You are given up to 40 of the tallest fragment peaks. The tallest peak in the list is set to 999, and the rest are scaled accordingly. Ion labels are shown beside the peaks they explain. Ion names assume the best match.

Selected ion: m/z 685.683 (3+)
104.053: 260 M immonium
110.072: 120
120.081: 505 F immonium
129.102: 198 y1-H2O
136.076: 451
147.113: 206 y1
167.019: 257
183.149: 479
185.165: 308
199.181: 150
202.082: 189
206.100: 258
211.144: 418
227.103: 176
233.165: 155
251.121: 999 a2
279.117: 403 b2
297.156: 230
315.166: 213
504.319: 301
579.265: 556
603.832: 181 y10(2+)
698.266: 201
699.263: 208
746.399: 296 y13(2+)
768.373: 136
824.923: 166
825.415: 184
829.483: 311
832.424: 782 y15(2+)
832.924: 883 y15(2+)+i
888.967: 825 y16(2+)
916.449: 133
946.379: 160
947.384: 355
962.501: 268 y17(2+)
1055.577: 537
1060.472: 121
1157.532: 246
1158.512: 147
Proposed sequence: MFLGDAVDVFETRRAEAK (0.90)
Molecular formula: C90H143N25O28S
Monoisotopic mass: 2054.0255 Da
Explained intensity: 45%
Bond coverage: 6 of 17
Protein match: Nucleoporin p58/p45 (NUP58, Q9BVL2)
Location: 423-440
Protein's organism: Homo sapiens
Another precursor seems to contribute: NSIPEPIDPLFK, 2+, precursor 685.37. Ions: 202.082 b2 | 315.166 b3 | 504.319 y4 | 829.483 y7 | 1055.577 y9

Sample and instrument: Species: Homo sapiens. Sample details: method: Q Exactive, LC-MS/MS. The enzyme used for digestion was trypsin. Peptides were fragmented with HCD.